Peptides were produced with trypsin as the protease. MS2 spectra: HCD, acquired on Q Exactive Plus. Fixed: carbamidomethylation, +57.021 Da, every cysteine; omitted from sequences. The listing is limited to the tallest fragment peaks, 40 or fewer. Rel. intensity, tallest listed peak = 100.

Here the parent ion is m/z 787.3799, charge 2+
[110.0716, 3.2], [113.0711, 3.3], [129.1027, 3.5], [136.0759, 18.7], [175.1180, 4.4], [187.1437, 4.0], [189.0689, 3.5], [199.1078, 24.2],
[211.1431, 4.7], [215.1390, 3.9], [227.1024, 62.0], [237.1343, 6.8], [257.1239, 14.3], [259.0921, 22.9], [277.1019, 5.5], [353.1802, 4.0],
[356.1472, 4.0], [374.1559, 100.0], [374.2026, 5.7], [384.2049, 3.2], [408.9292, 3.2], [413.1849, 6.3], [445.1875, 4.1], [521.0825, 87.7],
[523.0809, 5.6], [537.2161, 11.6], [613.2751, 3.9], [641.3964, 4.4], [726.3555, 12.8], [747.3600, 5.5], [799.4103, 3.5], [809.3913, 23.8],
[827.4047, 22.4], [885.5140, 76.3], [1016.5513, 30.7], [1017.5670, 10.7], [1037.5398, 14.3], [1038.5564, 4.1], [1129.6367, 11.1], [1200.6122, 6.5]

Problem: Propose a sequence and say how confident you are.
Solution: VHFDNLTPLYPEE
Match probability: 99%
Not ruled out: none

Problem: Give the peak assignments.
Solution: y3 = 374.1559 | PE internal = 227.1024 | TP internal = 199.1078 | b7-18 = 809.3913 | y2-18 = 259.0921 | b7 = 827.4047 | imm Y = 136.0759 | b9 = 1037.5398 | b6 = 726.3555 | y4 = 537.2161 | b2 = 237.1343 | b10 = 1200.6122 | y6 = 747.3600 | y2 = 277.1019 | PL internal = 211.1431 | LT-28 internal = 187.1437 | y3-18 = 356.1472 | b5 = 613.2751 | LT internal = 215.1390 | a7 = 799.4103 | b3 = 384.2049 | imm H = 110.0716

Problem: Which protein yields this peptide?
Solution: Transcription termination factor Rho (rho, A0A0H3CG88), residues 190 to 202.

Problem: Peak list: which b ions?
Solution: b2, b3, b5, b6, b7, b9 and b10.